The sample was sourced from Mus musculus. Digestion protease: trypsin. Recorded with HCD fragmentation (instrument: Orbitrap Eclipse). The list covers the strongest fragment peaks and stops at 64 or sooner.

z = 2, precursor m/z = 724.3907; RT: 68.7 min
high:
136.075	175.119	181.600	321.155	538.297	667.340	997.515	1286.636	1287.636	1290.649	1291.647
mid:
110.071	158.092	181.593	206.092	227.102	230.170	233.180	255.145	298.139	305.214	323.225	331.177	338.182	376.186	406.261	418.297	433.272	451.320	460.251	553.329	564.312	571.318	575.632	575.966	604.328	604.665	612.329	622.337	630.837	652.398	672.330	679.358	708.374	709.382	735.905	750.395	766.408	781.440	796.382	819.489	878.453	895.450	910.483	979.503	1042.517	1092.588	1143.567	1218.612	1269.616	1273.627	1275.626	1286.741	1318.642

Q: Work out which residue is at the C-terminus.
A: Arginine, written R.

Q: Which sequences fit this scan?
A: (+304.21)-TFVEESIYR (near certain)

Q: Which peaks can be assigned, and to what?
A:
y(4) 538.297
y(1) 175.119
y(5) 667.340
b(6) 997.515
imm. Y 136.075
y(2)-NH3 321.155
whole tag 305.214
b(3) 652.398
b(6)-H2O 979.503
b(4) 781.440
b(2) 553.329
b(1) 406.261
y(8) 1042.517
b(5) 910.483
y(2) 338.182
y(1)-NH3 158.092
y(7) 895.450
b(7)-H2O 1092.588
y(6) 796.382
FVE internal 376.186

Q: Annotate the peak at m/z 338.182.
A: The peak at m/z 338.182 is y(2): the last 2 residues (YR), charge 1+.

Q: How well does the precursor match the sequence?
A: The m/z should be 724.3912 in theory, so the error is -0.8 ppm.

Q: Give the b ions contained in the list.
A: b1, b2, b3, b4, b5 and b6.

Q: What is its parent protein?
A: Aldehyde dehydrogenase X, mitochondrial (Aldh1b1, Q9CZS1), residues 327 to 335.